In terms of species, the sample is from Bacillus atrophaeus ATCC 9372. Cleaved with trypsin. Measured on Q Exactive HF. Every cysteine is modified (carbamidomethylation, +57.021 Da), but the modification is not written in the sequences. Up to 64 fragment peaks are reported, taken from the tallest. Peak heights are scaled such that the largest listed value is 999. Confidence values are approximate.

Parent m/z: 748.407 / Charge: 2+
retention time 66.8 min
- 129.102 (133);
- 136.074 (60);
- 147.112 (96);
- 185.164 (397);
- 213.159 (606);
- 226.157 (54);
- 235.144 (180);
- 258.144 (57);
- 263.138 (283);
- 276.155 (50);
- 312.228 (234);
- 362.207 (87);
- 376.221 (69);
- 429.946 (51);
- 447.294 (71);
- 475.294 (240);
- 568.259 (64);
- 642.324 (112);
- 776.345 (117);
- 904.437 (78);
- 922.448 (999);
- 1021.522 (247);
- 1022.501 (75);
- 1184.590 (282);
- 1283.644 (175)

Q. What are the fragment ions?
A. y1 +K at 147.112 | y2 +E at 276.155 | y4 +YE at 568.259 | y7 +PKE at 922.448 | y8 +V at 1021.522 | y9 +Y at 1184.590 | y10 +V at 1283.644 | y10++ at 642.324 | b2 +LV at 213.159 | b3 +V at 312.228 | b4 +Y at 475.294 | y1-H2O at 129.102 | y2-H2O at 258.144 | y7-H2O at 904.437 | a2 at 185.164 | a4 at 447.294 | int. PK at 226.157 | int. VY-CO at 235.144 | int. VY at 263.138 | int. VVY at 362.207 | int. PKEYEE at 776.345 | immonium Y at 136.074

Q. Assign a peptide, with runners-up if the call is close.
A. LVVYVPKEYEEK (prob. 0.99)

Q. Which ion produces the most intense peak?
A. For m/z 922.448, the assignment is y7: the last 7 residues (PKEYEEK), charge 1+.

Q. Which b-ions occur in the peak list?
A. b2, b3 and b4.

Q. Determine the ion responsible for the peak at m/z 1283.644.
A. m/z 1283.644 = y10; the last 10 residues (VYVPKEYEEK), charge 1+.